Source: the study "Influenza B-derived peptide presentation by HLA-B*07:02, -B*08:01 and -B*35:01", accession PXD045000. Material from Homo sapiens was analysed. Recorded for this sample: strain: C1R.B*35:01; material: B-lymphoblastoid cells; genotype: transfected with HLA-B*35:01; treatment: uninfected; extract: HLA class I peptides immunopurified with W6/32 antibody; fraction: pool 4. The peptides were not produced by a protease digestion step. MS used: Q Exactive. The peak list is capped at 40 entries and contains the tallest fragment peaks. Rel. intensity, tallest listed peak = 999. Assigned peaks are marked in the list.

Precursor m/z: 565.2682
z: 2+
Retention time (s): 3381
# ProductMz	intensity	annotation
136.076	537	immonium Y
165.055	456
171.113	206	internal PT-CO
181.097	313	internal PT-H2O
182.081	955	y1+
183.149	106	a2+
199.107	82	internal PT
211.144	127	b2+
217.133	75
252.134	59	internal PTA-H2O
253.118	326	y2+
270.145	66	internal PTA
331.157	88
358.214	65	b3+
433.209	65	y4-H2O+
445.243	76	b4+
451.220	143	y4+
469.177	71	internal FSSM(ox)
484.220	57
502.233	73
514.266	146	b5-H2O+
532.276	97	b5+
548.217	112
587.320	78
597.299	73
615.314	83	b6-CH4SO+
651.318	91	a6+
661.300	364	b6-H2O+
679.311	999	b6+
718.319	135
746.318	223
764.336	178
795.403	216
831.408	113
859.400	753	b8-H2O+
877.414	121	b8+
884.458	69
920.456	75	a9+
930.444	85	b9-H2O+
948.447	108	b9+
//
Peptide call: LPFSSM(ox)PTAY
How sure: 95%
Formula: C52H76N10O16S | Monoisotopic mass: 1128.5161 Da | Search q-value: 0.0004 | Protein: Myocyte-specific enhancer factor 2D (MEF2D, Q14814)